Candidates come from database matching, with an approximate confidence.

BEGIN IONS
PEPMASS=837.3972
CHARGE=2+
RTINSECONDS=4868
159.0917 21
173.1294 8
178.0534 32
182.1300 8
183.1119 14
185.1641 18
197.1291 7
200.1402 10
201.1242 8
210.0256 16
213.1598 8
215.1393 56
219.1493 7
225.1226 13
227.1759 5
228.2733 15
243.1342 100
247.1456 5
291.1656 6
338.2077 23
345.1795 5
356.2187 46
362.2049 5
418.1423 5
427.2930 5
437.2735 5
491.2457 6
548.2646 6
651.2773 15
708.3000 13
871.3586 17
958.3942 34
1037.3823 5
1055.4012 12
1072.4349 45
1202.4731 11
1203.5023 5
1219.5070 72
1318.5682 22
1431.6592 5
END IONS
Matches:
  ELLVFNSYC(cam)E(cam)QSK [70%]
Measured neutral mass: 1672.780 Da
Marked peaks: 185.1641: internal LV-28, 213.1598: internal LV, 215.1393: a2, 219.1493: internal VF-28, 225.1226: b2-18, 227.1759: internal LL, 243.1342: b2, 247.1456: internal VF, 338.2077: b3-18, 345.1795: y3-17, 356.2187: b3, 362.2049: y3, 437.2735: b4-18, 548.2646: y4, 651.2773: y10-17(2+), 708.3000: y5, 871.3586: y6, 958.3942: y7, 1055.4012: y8-17, 1072.4349: y8, 1202.4731: y9-17, 1219.5070: y9, 1318.5682: y10, 1431.6592: y11

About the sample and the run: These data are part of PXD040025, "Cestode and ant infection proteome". Sample from Temnothorax nylanderi. Enzyme: trypsin. The spectra come from Q Exactive HF, and fragmentation was by HCD.